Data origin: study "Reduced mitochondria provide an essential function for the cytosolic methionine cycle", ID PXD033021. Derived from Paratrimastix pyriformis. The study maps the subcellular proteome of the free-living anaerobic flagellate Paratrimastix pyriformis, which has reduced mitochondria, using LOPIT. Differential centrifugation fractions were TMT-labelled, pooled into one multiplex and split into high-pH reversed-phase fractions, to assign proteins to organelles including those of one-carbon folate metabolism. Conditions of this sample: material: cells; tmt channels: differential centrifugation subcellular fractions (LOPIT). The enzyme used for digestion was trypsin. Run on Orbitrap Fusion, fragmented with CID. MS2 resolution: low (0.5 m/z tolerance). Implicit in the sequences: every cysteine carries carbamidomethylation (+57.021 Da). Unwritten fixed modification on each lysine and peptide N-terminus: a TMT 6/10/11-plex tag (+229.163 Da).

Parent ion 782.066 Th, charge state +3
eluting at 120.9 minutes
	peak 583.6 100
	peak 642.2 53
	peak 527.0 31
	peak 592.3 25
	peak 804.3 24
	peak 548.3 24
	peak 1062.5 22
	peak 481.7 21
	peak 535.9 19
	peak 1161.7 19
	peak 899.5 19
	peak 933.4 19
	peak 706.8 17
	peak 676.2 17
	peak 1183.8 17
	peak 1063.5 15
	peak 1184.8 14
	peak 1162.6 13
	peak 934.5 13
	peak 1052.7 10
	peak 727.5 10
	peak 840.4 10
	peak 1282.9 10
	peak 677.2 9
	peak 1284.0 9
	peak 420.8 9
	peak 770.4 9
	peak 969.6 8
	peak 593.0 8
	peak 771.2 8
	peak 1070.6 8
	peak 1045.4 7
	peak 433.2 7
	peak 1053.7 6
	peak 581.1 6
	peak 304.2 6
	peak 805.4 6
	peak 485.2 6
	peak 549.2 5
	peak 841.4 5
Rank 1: IQQQIETIVEEQQDEER - confident
Mods: only the fixed ones; Monoisotopic mass: 2343.1757 Da; Share of listed intensity explained: 85%; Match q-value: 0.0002; Protein: Template-activating factor I (PAPYR_10315, A0ABQ8U934); Species: Paratrimastix pyriformis; Observed mass: 2343.176 Da
Peak annotations:
b8-H2O(2+) 583.6
b9(2+) 642.2
b8(2+) 592.3
y6 804.3
y4 548.3
y8 1062.5
b7(2+) 535.9
y9 1161.7
b13(2+) 899.5
y7 933.4
b10(2+) 706.8
y5 676.2
b8 1183.8
y8 iso1 1063.5
b8 iso1 1184.8
y9 iso1 1162.6
y7 iso1 934.5
b7-H2O 1052.7
b4 727.5
b5 840.4
b9 1282.9
y5 iso1 677.2
b9 iso1 1284.0
b6 969.6
b7 1070.6
y8-NH3 1045.4
y3 433.2
y9(2+) 581.1
y2 304.2
y6 iso1 805.4
y4 iso1 549.2
b5 iso1 841.4